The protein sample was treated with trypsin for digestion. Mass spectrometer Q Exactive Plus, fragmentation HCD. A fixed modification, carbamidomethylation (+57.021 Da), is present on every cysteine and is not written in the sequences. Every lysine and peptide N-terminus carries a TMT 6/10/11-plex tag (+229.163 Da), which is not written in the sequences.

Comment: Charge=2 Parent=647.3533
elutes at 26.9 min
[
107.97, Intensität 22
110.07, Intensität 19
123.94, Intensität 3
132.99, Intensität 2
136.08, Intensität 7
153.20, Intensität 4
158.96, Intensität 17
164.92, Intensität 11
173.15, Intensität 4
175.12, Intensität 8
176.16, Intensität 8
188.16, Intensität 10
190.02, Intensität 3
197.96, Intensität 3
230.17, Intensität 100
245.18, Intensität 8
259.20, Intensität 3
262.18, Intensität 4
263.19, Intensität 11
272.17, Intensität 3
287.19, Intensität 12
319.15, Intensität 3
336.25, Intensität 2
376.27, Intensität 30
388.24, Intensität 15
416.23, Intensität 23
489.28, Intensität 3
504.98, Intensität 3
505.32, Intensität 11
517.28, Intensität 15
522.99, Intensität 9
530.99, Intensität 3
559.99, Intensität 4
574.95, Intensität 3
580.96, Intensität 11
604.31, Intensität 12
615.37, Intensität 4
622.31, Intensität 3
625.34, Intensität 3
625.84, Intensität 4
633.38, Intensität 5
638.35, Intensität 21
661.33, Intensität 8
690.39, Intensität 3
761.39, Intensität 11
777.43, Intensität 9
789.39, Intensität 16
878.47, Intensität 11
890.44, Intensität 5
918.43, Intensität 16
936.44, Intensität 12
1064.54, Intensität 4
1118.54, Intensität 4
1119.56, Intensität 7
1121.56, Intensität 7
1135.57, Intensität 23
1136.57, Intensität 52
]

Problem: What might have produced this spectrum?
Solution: GETSGQEK
Conf.: 0.99
Alternative assignments: n/a

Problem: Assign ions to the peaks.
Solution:
376.27 → y1
505.32 → y2
633.38 → y3
690.39 → y4
777.43 → y5
878.47 → y6
287.19 → b1
416.23 → b2
517.28 → b3
604.31 → b4
661.33 → b5
789.39 → b6
918.43 → b7
615.37 → y3-H2O
259.20 → a1
388.24 → a2
489.28 → a3
761.39 → a6
890.44 → a7
638.35 → p-H2O²⁺
230.17 → intact tag

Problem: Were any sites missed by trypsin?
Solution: Zero.

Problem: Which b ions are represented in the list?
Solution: b1, b2, b3, b4, b5, b6 and b7.